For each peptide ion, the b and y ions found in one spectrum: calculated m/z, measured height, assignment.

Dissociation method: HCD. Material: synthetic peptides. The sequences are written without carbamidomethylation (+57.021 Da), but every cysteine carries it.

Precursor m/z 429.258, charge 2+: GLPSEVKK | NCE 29
147.113 3 y1
171.113 10 b2
275.208 1 y2
344.205 100 y6^2
374.276 1 y3
503.319 1 y4
590.351 7 y5
687.404 42 y6

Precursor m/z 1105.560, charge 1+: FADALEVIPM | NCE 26
247.111 6 y2
334.140 3 b3
360.195 2 y3
405.177 5 b4
518.261 13 b5
647.304 33 b6
746.372 100 b7
859.456 46 b8
956.509 2 b9

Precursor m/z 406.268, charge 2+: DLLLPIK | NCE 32
147.113 21 y1
229.118 27 b2
260.197 9 y2
342.202 5 b3
357.250 100 y3
470.334 30 y4
583.418 33 y5
696.502 1 y6

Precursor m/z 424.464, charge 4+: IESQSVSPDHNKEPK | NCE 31
147.113 16 y1
187.108 4 y3^2
243.134 23 b2
244.166 59 y2
308.177 7 y5^2
322.166 5 y8^3
330.166 5 b3
376.706 9 y6^2
434.220 7 y7^2
458.225 6 b4
482.746 52 y8^2
526.262 100 y9^2
545.257 20 b5
575.796 9 y10^2
615.346 15 y5
619.312 7 y11^2
752.405 6 y6
867.432 8 y7

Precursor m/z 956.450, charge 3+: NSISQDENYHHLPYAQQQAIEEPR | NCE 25
175.119 3 y1
202.082 31 b2
272.172 51 y2
315.166 41 b3
401.214 10 y3
402.198 13 b4
530.257 14 y4
643.341 11 y5
645.284 6 b6
663.279 12 b11^2
714.378 21 y6
715.357 59 y12^2
719.821 28 b12^2
768.347 5 b13^2
771.899 10 y13^2
840.429 10 y14^2
842.437 19 y7
849.879 13 b14^2
885.398 13 b15^2
908.958 11 y15^2
949.427 16 b16^2
970.495 21 y8
990.490 5 y16^2
1013.456 10 b17^2
1047.511 13 y17^2
1077.485 6 b18^2
1098.554 11 y9
1112.032 10 y18^2
1113.004 18 b19^2
1169.546 39 y19^2
1233.575 18 y20^2
1234.067 27 b21^2
1277.091 100 y21^2
1298.589 13 b22^2
1325.551 7 b11
1332.654 3 y11
1333.633 17 y22^2
1429.707 39 y12
1438.635 17 b12
1542.791 5 y13

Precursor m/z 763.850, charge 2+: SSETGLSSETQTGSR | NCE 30
175.071 9 b2
175.119 8 y1
262.151 4 y2
304.114 10 b3
319.172 15 y3
405.162 11 b4
420.220 14 y4
462.183 7 b5
548.279 14 y5
575.267 13 b6
612.297 17 y12^2
649.326 29 y6
662.299 9 b7
720.334 4 y14^2
778.369 22 y7
865.401 65 y8
952.433 100 y9
1065.517 27 y10
1122.539 51 y11
1223.586 20 y12

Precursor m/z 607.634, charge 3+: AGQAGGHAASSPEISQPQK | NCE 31
129.066 12 b2
147.113 14 y1
257.124 26 b3
328.162 10 b4
361.172 3 b9^2
372.224 56 y3
442.204 4 b6
463.751 100 y8^2
500.283 4 y4
507.267 10 y9^2
561.252 7 b13^2
579.263 5 b7
587.315 46 y5
650.300 9 b8
690.349 8 y13^2
700.399 38 y6
721.338 20 b9
725.339 6 b16^2
747.371 20 y15^2
782.889 34 y16^2
808.370 9 b10
829.441 26 y7
875.429 12 y18^2
895.402 25 b11
926.494 37 y8
1100.558 8 y10
1121.497 13 b13
1171.595 5 y11
1242.632 5 y12

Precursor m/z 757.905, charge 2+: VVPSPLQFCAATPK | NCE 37
147.113 20 y1
199.144 22 b2
244.166 100 y2
296.197 2 b3
345.213 28 y3
383.229 1 b4
397.697 1 y7^2
416.250 7 y4
461.726 2 y8^2
487.287 16 y5
518.268 3 y9^2
566.795 41 y10^2
610.311 8 y11^2
647.318 32 y6
658.837 4 y12^2
794.387 57 y7
922.445 55 y8
1035.529 26 y9
1132.582 36 y10
1219.614 11 y11
1316.667 13 y12

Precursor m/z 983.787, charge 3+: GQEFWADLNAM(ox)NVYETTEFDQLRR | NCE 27
175.119 7 y1
186.087 42 b2
286.685 3 y4^2
315.130 48 b3
344.198 1 y5^2
417.733 2 y6^2
444.304 1 y3
462.198 13 b4
482.254 2 y7^2
532.778 1 y8^2
572.363 16 y4
583.302 4 y9^2
647.823 3 y10^2
648.278 15 b5
719.315 9 b6
729.355 9 y11^2
778.889 1 y12^2
834.342 1 b7
834.458 2 y6
835.910 6 y13^2
909.428 9 y14^2
944.947 19 y15^2
947.426 3 b8
1001.968 43 y16^2
1058.510 42 y17^2
1116.024 64 y18^2
1132.506 1 b10
1151.542 100 y19^2
1165.596 1 y9
1244.582 63 y20^2
1318.116 29 y21^2
1382.637 13 y22^2
1457.702 1 y11

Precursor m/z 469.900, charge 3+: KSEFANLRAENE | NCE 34
148.060 82 y1
173.092 6 b3^2
216.134 20 b2
262.103 13 y2
282.145 6 b5^2
345.177 47 b3
473.759 32 b8^2
492.245 100 b4
509.277 15 b9^2
563.282 38 b5
573.799 57 b10^2
618.284 14 y5
630.820 62 b11^2
677.325 18 b6
731.368 10 y6
790.409 6 b7
845.411 5 y7
916.448 10 y8

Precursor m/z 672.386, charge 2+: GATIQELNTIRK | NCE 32
129.066 4 b2
147.113 3 y1
230.114 59 b3
303.214 11 y2
343.198 13 b4
372.740 1 y6^2
416.298 5 y3
437.261 1 y7^2
471.256 3 b5
501.291 16 y8^2
517.346 12 y4
557.833 16 y9^2
600.299 3 b6
608.356 16 y10^2
631.389 30 y5
643.875 3 y11^2
713.383 1 b7
744.473 40 y6
873.515 70 y7
928.473 1 b9
1001.574 100 y8
1114.658 15 y9
1197.659 2 b11
1215.706 6 y10

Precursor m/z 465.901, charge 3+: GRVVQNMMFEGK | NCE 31
147.113 14 y1
204.134 63 y2
206.637 1 b4^2
214.130 7 b2
240.626 4 y4^2
270.666 7 b5^2
306.147 1 y5^2
313.198 12 b3
327.688 8 b6^2
333.177 29 y3
393.208 5 b7^2
412.267 38 b4
480.245 92 y4
540.325 41 b5
611.286 88 y5
654.368 100 b6
742.326 15 y6
785.409 16 b7
856.369 11 y7
916.449 2 b8